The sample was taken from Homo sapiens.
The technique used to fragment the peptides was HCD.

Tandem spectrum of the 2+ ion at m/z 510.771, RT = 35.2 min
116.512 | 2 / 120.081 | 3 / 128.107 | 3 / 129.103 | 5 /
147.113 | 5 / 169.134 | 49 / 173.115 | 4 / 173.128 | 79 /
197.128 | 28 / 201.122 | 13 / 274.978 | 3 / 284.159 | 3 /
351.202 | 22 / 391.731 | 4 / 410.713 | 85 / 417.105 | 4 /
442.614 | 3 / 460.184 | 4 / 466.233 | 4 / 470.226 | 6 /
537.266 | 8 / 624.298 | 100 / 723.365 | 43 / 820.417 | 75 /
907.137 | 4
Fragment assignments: {"120.081": "imm(F)", "129.103": "y1-H2O", "147.113": "y1", "169.134": "internal PV-CO", "173.128": "a2", "197.128": "internal PV", "201.122": "b2", "284.159": "internal PVS", "351.202": "y3", "410.713": "y8^2", "466.233": "y4", "470.226": "internal PVSAD", "537.266": "y5", "624.298": "y6", "723.365": "y7", "820.417": "y8"}
Proposed peptide: SIPVSADGFK
How sure: 99%
Next best: none found
Chemical formula: C46H73N11O15
Calculated monoisotopic mass: 1019.5288 Da
Bonds covered: 7 of 9
Order not shown by the fragments: S1-I2, G8-F9